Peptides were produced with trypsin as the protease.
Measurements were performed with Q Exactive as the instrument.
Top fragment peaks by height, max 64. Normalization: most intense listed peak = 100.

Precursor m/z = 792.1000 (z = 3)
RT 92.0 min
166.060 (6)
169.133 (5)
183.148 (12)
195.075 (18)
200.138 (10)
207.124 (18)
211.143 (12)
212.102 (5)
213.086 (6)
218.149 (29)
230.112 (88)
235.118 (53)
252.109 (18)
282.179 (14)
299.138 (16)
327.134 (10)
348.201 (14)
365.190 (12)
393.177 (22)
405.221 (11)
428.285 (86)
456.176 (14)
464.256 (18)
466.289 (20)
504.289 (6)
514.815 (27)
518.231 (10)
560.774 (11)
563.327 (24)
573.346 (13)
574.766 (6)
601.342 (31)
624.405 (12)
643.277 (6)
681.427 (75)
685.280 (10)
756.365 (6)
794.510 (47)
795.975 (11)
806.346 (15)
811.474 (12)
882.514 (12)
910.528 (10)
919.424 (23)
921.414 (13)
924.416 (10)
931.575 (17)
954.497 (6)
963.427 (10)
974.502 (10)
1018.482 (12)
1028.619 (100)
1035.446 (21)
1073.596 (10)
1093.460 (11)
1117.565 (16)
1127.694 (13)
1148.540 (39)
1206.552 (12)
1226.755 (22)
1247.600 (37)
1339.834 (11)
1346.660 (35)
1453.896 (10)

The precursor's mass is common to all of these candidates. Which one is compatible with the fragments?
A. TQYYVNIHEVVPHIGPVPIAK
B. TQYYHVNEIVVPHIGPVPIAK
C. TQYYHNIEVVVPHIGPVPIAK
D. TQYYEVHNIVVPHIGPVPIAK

D

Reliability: 0.99
Annotated peaks: 183.148 = PI-CO internal; 200.138 = y2-H2O; 207.124 = PH-CO internal; 211.143 = PI internal; 212.102 = b2-H2O; 213.086 = b2-NH3; 218.149 = y2; 230.112 = b2; 235.118 = PH internal; 252.109 = HN internal; 282.179 = PIA internal; 299.138 = YY-CO internal; 327.134 = YY internal; 348.201 = PHI internal; 365.190 = HNI internal; 393.177 = b3; 405.221 = PHIG internal; 428.285 = y4; 456.176 = YYE internal; 466.289 = y9^2; 514.815 = y10^2; 518.231 = b8^2; 574.766 = b9^2; 601.342 = PHIGPV internal; 624.405 = y6; 681.427 = y7; 685.280 = b5; 794.510 = y8; 795.975 = y15^2; 921.414 = b7; 931.575 = y9; 1028.619 = y10; 1035.446 = b8; 1127.694 = y11; 1148.540 = b9; 1226.755 = y12; 1247.600 = b10; 1339.834 = y13; 1346.660 = b11; 1453.896 = y14